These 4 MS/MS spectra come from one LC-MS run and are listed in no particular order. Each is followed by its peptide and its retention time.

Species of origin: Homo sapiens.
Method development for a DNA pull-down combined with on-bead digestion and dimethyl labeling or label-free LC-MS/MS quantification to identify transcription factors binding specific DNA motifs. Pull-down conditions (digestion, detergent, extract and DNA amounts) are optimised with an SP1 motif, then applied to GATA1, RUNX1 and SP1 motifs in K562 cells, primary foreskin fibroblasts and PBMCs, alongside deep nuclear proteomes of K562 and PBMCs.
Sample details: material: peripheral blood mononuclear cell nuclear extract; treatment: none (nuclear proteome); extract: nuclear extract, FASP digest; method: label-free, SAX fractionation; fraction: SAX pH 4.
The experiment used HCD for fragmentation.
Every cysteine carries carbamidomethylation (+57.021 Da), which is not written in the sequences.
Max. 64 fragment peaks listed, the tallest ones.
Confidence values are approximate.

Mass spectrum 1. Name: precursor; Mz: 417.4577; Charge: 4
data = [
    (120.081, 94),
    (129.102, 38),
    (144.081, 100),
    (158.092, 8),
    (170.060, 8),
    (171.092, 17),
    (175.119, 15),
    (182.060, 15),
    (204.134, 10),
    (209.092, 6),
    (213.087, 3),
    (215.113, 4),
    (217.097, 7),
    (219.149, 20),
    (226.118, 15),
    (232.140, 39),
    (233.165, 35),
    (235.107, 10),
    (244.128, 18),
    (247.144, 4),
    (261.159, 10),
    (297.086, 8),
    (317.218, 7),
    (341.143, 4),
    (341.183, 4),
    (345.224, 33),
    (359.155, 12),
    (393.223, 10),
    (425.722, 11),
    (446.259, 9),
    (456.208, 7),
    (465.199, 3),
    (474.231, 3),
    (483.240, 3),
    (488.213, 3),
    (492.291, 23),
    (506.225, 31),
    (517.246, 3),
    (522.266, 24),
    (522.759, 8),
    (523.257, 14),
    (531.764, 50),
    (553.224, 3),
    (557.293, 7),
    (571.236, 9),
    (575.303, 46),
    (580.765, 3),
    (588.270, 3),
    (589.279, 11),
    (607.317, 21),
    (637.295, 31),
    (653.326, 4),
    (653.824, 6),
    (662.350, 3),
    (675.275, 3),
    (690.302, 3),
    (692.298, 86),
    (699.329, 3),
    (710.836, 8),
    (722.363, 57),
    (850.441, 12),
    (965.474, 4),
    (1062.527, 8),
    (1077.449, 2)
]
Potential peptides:
- VFDKDPDKDDFLGR - secure, 99%
Explained peaks: 175.119: y1 | 232.140: y2 | 345.224: y3 | 492.291: y4 | 607.317: y5 | 850.441: y7 | 425.722: y7++ | 965.474: y8 | 483.240: y8++ | 1062.527: y9 | 531.764: y9++ | 589.279: y10++ | 653.326: y11++ | 710.836: y12++ | 474.231: y12+++ | 523.257: y13+++ | 247.144: b2 | 588.270: b10++ | 158.092: y1-NH3 | 215.113: y2-NH3 | 522.759: y9-H2O++ | 580.765: y10-NH3++ | 219.149: a2 | 341.183: internal KDP | 359.155: internal DKD | 456.208: internal DKDP | 506.225: internal FDKD | 571.236: internal PDKDD | 120.081: imm(F)
tR = 57.8 min

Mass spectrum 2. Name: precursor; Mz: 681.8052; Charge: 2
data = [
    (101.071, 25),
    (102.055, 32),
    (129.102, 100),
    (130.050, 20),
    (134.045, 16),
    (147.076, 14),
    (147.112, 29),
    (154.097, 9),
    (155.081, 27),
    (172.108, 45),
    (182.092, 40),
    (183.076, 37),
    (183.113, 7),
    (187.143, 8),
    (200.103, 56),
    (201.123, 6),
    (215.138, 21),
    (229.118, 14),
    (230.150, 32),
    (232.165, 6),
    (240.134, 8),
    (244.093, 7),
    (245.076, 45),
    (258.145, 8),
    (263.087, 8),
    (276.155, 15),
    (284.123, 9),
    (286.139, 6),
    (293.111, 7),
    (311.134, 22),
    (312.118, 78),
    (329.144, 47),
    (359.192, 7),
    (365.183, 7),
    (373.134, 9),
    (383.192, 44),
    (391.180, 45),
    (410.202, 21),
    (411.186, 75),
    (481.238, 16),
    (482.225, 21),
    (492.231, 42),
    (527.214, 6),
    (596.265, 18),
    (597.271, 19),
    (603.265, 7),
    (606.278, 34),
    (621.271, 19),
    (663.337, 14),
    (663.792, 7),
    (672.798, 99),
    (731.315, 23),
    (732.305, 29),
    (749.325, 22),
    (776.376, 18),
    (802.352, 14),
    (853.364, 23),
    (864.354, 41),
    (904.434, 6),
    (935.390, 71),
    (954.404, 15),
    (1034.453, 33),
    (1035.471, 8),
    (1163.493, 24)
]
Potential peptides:
- QAEVAN[Deamidated]QETKED - secure, 99%
Explained peaks: 134.045: y1 | 263.087: y2 | 391.180: y3 | 492.231: y4 | 621.271: y5 | 749.325: y6 | 864.354: y7 | 935.390: y8 | 1034.453: y9 | 1163.493: y10 | 200.103: b2 | 329.144: b3 | 245.076: y2-H2O | 603.265: y5-H2O | 731.315: y6-H2O | 732.305: y6-NH3 | 182.092: b2-H2O | 183.076: b2-NH3 | 311.134: b3-H2O | 312.118: b3-NH3 | 410.202: b4-H2O | 411.186: b4-NH3 | 481.238: b5-H2O | 482.225: b5-NH3 | 596.265: b6-H2O | 853.364: b8-H2O | 954.404: b9-H2O | 606.278: b11-H2O++ | 101.071: a1 | 172.108: a2 | 672.798: precursor-H2O++ | 201.123: internal EV-CO | 229.118: internal EV | 230.150: internal TK | 240.134: internal KE-H2O | 244.093: internal N[Deamidated]Q | 258.145: internal KE | 286.139: internal VAN[Deamidated] | 359.192: internal ETK | 373.134: internal N[Deamidated]QE | 102.055: imm(E)
tR = 14.5 min

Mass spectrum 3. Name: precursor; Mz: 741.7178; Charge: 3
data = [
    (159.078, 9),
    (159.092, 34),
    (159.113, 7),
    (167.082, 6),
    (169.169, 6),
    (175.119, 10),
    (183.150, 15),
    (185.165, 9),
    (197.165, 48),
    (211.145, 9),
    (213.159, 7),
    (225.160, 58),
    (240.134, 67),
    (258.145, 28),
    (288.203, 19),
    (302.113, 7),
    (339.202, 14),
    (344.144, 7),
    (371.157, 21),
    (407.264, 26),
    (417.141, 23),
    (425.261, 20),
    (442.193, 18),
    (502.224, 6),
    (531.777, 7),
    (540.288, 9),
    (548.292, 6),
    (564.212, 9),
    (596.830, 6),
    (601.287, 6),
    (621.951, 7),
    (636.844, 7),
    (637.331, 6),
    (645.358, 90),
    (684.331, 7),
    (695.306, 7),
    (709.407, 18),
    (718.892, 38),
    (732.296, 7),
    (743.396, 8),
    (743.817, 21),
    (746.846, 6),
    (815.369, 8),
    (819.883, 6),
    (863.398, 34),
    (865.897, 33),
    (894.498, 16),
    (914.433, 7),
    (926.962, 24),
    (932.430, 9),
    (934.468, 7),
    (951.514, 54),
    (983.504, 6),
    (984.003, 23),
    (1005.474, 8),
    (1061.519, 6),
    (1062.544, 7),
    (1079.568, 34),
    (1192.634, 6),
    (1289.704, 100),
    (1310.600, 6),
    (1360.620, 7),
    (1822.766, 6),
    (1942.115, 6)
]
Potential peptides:
- ASVLDDWFPLQGGQGQVHLR - secure, 99%
Explained peaks: 175.119: y1 | 288.203: y2 | 425.261: y3 | 709.407: y6 | 894.498: y8 | 951.514: y9 | 1079.568: y10 | 540.288: y10++ | 1192.634: y11 | 596.830: y11++ | 1289.704: y12 | 645.358: y12++ | 718.892: y13++ | 926.962: y16++ | 983.504: y17++ | 159.078: b2 | 258.145: b3 | 601.287: b6 | 934.468: y9-NH3 | 1062.544: y10-NH3 | 531.777: y10-NH3++ | 636.844: y12-NH3++ | 240.134: b3-H2O | 183.150: internal PL-CO | 185.165: internal VL-CO | 211.145: internal PL | 213.159: internal VL | 302.113: internal DW | 339.202: internal PLQ | 344.144: internal LDD | 417.141: internal DDW | 564.212: internal DDWF | 159.092: imm(W)
tR = 200.3 min

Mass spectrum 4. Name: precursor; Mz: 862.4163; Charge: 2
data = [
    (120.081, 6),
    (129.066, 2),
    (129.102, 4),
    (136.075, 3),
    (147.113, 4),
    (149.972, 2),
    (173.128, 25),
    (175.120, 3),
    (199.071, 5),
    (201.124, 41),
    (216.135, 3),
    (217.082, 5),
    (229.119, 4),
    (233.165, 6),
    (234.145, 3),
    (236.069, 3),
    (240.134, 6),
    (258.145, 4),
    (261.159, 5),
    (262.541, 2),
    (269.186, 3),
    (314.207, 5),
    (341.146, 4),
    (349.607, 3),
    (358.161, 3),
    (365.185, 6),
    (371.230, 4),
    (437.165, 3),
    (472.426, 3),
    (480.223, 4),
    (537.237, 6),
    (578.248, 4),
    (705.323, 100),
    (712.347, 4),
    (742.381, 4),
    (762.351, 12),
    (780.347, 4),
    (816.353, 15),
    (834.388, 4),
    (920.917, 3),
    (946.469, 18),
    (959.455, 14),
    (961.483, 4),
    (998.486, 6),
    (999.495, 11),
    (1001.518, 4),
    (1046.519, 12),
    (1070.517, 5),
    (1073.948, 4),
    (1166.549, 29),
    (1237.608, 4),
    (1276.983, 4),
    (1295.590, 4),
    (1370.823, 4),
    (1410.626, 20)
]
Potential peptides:
- SLLN[Deamidated]EGYLQPAGDMSK - secure, 99%
Explained peaks: 147.113: y1 | 234.145: y2 | 365.185: y3 | 537.237: y5 | 705.323: y7 | 946.469: y9 | 1166.549: y11 | 1295.590: y12 | 1410.626: y13 | 762.351: y14++ | 201.124: b2 | 314.207: b3 | 129.102: y1-H2O | 216.135: y2-H2O | 816.353: y8-NH3 | 173.128: a2 | 129.066: internal AG | 229.119: internal LN[Deamidated] | 341.146: internal PAGD | 358.161: internal LN[Deamidated]E | 136.075: imm(Y)
tR = 125.2 min